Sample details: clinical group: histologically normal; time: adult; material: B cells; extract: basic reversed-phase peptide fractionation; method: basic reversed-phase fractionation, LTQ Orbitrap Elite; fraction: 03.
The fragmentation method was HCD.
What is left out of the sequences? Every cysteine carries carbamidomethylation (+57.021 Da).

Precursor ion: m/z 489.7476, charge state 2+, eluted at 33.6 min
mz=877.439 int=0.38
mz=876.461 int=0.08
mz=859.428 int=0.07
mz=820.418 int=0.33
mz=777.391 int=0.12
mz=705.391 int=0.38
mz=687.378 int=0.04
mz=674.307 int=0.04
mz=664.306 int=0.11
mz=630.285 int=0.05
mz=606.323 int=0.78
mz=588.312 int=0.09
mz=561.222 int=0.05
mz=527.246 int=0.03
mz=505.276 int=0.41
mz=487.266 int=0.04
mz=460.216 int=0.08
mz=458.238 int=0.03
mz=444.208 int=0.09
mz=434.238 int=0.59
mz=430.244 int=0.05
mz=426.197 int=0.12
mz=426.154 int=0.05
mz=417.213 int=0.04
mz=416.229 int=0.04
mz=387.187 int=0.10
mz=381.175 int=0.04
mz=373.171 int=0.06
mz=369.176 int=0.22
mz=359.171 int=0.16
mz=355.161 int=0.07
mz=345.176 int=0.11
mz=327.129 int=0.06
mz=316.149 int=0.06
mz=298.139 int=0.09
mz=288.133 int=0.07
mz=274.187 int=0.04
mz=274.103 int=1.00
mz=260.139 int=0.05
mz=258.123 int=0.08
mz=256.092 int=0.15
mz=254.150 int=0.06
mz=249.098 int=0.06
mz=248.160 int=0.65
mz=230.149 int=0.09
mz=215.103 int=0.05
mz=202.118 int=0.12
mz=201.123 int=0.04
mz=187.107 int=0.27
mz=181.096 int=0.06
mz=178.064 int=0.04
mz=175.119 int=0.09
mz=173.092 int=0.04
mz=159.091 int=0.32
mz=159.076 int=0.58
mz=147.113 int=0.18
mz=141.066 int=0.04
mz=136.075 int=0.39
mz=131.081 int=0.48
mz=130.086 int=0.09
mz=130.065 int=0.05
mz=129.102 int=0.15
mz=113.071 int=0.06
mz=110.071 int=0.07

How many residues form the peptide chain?
Residue count: 9.

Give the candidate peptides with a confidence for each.
TGDVTAWTK (prob. 99%)

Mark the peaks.
y1 147.11; y2 248.16; y3 434.24; y4 505.28; y5 606.32; y6 705.39; y7 820.42; y8 877.44; b2 159.08; b3 274.10; b4 373.17; y1-H2O 129.10; y1-NH3 130.09; y2-H2O 230.15; y3-H2O 416.23; y3-NH3 417.21; y4-H2O 487.27; y5-H2O 588.31; y6-H2O 687.38; y8-H2O 859.43; b2-H2O 141.07; b3-H2O 256.09; b4-H2O 355.16; b6-H2O 527.25; a2 131.08; a4 345.18; int. TA 173.09; int. DV-CO 187.11; int. VT 201.12; int. DV 215.10; int. AW 258.12; int. WT-CO 260.14; int. WT 288.13; int. DVT-H2O 298.14; int. DVT 316.15; int. TAW 359.17; int. DVTA 387.19; int. VTAW 458.24; int. TAWT 460.22; imm(W) 159.09

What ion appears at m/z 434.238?
m/z: 434.238 | Ion: y3 | Description: the last 3 residues (WTK), charge 1+

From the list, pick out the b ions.
b2, b3 and b4.

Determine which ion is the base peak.
The ion observed at m/z 274.103 is b3. It represents the first 3 residues (TGD), charge 1+.

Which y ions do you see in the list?
y1, y2, y3, y4, y5, y6, y7 and y8.